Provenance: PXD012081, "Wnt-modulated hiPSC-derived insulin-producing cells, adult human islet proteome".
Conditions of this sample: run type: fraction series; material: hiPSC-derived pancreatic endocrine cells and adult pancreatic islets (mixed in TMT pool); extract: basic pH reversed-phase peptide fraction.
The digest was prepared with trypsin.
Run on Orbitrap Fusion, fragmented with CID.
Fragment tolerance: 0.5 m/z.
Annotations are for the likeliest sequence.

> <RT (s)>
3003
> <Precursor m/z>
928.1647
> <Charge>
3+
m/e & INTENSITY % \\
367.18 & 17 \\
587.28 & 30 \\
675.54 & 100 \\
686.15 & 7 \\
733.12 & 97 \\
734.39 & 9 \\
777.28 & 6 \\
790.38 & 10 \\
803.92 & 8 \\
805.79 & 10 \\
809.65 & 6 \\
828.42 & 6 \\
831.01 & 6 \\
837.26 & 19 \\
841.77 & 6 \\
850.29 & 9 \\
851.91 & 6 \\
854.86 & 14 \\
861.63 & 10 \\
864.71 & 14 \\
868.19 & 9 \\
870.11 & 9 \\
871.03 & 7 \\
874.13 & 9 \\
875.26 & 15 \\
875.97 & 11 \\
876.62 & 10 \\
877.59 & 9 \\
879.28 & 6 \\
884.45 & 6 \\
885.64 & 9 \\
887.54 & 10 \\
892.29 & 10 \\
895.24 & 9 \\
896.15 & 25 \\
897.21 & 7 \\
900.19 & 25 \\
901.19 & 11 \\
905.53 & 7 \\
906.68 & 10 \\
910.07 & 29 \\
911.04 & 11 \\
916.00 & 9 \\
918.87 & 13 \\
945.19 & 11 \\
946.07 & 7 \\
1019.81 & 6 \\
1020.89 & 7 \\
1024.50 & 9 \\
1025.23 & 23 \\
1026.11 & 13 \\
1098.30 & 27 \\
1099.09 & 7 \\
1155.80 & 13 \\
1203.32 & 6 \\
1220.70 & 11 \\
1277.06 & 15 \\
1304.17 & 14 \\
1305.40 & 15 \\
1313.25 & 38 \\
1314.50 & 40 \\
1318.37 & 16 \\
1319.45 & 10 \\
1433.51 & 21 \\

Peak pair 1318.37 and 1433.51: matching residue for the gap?
Spacing 115.14 -> aspartate (D), residue mass 115.03.

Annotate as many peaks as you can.
367.18 is y2++ +K[TMT6plex]K[TMT6plex] | 675.54 is y6++ | 790.38 is y8++ +DD | 854.86 is y9++ +E | 1020.89 is y12++ +SDE | 1098.30 is y14++ +VG | 1155.80 is y15++ +D | 1220.70 is y16++ +E | 587.28 is b3+ +[TMT6plex]-IED | 686.15 is b4+ +V | 945.19 is b7+ +GSD | 1203.32 is b9+ +EE | 1318.37 is b10+ +D | 1433.51 is b11+ +D | 1025.23 is b15++ | 733.12 is y2+ or y7++ | 946.07 is b7+ iso1 | 1319.45 is b10+ iso1

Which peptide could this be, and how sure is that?
[TMT6plex]-IEDVGSDEEDDSGK[TMT6plex]DK[TMT6plex]K[TMT6plex]
Posterior probability: 0.99